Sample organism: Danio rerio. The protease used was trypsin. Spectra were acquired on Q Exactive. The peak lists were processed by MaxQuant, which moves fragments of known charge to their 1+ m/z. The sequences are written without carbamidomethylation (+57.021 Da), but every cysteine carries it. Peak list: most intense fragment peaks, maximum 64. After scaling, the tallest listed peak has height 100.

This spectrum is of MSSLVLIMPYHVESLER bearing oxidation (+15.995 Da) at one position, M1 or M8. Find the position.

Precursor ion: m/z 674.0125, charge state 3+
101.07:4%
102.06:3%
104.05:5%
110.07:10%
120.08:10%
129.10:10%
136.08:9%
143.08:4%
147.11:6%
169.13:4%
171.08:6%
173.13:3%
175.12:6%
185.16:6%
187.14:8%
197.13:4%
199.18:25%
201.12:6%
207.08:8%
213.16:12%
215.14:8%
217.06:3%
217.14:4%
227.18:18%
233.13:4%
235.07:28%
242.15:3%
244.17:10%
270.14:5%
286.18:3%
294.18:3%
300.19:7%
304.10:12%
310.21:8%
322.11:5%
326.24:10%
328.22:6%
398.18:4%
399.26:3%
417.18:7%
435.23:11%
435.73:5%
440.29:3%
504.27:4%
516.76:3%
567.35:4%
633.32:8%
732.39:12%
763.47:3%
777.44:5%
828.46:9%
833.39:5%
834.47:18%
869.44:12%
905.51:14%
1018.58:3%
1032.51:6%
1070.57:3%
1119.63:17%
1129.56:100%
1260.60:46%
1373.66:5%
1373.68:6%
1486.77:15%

Evidence: b2 at 235.07, y10 at 1260.60 and y12 at 1486.77. Fits M1. Does not fit M8. So it is M1: M[Oxidation]SSLVLIMPYHVESLER.

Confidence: 99%
Matched peaks:
175.12 y1
504.27 y4
633.32 y5
732.39 y6
869.44 y7
435.23 y7++
1032.51 y8
516.76 y8++
1129.56 y9
1260.60 y10
1373.68 y11
1486.77 y12
235.07 b2
322.11 b3
171.08 b2-CH4SO
217.06 b2-H2O
304.10 b3-H2O
417.18 b4-H2O
207.08 a2
173.13 internal SL-CO
185.16 internal LV-CO
199.18 internal LI-CO
201.12 internal SL
213.16 internal LV
227.18 internal LI
300.19 internal SLV
326.24 internal LVL
398.18 internal PYH
102.06 imm E
104.05 imm M
110.07 imm H
136.08 imm Y